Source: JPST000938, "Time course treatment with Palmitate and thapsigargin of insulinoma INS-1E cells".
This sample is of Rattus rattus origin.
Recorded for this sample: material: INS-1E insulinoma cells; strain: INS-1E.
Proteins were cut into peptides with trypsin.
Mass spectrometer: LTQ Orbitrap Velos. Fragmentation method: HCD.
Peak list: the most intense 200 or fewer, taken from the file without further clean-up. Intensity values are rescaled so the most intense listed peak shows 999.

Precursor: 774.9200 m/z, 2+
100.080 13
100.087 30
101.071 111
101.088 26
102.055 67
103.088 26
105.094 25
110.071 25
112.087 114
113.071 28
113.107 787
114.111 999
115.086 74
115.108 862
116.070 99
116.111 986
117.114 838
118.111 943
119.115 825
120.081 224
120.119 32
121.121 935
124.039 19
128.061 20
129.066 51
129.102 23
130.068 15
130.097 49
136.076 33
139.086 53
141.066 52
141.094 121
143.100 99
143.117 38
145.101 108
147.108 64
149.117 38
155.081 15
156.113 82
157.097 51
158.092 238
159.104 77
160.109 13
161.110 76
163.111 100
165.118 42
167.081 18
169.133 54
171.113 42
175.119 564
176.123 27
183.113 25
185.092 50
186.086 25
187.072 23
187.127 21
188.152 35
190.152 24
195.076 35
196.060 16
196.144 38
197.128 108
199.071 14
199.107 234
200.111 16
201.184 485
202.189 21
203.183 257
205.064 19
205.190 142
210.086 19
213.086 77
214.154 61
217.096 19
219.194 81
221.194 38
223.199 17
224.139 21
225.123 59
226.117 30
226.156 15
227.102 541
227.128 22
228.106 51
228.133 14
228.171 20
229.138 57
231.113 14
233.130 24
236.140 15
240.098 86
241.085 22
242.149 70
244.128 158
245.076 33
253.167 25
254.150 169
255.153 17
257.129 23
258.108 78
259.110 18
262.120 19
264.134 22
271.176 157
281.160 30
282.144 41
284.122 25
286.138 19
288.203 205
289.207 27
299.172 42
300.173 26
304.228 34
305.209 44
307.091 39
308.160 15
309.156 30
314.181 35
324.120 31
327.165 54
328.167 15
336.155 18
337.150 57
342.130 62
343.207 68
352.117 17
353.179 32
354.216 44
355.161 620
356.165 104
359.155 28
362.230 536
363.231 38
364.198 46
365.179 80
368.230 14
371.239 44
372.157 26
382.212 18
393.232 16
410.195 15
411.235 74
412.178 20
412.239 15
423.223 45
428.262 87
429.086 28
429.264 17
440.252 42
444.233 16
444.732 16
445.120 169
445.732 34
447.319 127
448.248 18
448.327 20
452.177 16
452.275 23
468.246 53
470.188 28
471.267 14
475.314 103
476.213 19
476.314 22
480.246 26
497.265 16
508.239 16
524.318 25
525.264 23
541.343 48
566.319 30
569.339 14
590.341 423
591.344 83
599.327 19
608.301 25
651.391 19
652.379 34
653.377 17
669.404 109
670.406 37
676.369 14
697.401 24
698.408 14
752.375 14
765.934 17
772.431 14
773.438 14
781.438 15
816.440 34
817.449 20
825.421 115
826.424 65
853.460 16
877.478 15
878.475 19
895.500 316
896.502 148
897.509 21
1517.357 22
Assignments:
175.119,y1 +R
288.203,y2 +L
480.246,y8^2+
362.230,b1 +(+304.21)-G
475.314,b2 +L
590.341,b3 +D
816.440,b5 +PE
158.092,y1-NH3
271.176,y2-NH3
371.239,y3-CH4SO
428.262,y4-CH4SO
541.343,y5-CH4SO
423.223,y7-NH3^2+
895.500,y8-CH4SO
448.248,y8-CH4SO^2+
669.404,b4-H2O
447.319,a2
765.934,precursor-H2O^2+
299.172,QLG internal
324.120,DPE-H2O internal
337.150,PEQ-H2O internal
342.130,DPE internal
355.161,PEQ internal
468.246,PEQL internal
470.188,DPEQ internal
525.264,PEQLG internal
101.071,immonium Q
102.055,immonium E
112.087,immonium R-NH3
305.209,intact tag
113.107,tag reporter
114.111,tag reporter
115.108,tag reporter
116.111,tag reporter
117.114,tag reporter
118.111,tag reporter
119.115,tag reporter
120.119,tag reporter
121.121,tag reporter
176.123,y1 M+1
289.207,y2 M+1
356.165,PEQ internal M+1
363.231,b1 M+1
429.264,y4-CH4SO M+1
448.327,a2 M+1
476.314,b2 M+1
591.344,b3 M+1
670.406,b4-H2O M+1
817.449,b5 M+1
896.502,y8-CH4SO M+1
897.509,y8-CH4SO M+2
Rank 1: (+304.21)-GLDPEQLGM(+15.99)LR - 99%
Modified residues: an iTRAQ 8-plex tag on the N-terminus and oxidation on M9
Chemical formula: C59[13C]7H113N18[15N]O21S
Theoretical neutral mass: 1547.8284 Da
Observed mass: 1547.825 Da